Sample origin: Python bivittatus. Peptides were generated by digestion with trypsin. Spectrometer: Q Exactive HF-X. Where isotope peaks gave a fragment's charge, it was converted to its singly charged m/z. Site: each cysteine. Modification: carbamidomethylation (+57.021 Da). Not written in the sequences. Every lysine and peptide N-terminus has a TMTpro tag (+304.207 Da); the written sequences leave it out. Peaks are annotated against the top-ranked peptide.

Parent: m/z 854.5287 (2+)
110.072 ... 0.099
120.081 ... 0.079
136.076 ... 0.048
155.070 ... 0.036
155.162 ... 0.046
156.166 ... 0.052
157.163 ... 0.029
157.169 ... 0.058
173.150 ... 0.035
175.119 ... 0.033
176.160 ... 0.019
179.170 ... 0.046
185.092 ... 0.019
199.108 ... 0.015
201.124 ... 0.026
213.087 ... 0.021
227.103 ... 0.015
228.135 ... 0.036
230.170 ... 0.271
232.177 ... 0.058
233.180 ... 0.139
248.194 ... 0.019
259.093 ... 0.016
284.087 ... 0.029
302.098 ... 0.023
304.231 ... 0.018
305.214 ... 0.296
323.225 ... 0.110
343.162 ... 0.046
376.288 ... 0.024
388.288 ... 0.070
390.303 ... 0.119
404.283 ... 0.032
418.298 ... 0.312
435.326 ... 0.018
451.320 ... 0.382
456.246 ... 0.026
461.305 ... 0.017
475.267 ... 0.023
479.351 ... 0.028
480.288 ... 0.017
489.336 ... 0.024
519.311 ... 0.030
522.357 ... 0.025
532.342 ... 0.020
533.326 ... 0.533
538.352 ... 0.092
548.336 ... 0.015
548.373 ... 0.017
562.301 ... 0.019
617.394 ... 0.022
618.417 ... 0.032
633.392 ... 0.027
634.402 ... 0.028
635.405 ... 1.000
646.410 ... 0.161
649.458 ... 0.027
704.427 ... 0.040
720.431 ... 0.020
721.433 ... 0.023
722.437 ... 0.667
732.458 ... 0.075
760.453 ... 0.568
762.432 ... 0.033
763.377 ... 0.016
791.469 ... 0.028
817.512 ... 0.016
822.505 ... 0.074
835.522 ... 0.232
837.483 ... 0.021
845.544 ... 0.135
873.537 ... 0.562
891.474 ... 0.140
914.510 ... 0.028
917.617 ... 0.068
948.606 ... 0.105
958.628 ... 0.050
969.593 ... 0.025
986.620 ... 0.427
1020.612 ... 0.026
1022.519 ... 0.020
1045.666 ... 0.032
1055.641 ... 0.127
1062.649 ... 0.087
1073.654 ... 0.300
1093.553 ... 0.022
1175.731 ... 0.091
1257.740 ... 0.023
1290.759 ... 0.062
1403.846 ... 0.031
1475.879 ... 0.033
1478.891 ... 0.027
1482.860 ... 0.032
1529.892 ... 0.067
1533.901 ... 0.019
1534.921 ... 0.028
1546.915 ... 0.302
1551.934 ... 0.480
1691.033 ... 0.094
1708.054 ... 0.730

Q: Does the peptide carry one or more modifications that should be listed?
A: Negative.

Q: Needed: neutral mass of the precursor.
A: Take the m/z, subtract 1.00728, multiply what remains by 2, and you get 1707.043 Da.

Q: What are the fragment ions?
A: y1 = 451.320, y2 = 538.352, y3 = 635.405, y4 = 722.437, y5 = 835.522, y6 = 948.606, y7 = 1062.649, y8 = 1175.731, y9 = 1290.759, b1 = 418.298, b2 = 533.326, b3 = 646.410, b4 = 760.453, b5 = 873.537, b6 = 986.620, b7 = 1073.654, b9 = 1257.740, y3-H2O = 617.394, y4-H2O = 704.427, y5-H2O = 817.512, b6-NH3 = 969.593, b7-H2O = 1055.641, a1 = 390.303, a3 = 618.417, a4 = 732.458, a5 = 845.544, a6 = 958.628, p = 1708.054, int SP = 185.092, int LS = 201.124, int LN = 228.135, int DLN = 343.162, int DLNL = 456.246, tag ion = 305.214

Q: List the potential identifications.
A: LDLNLLSPSK
Match confidence: confident
Competing matches: none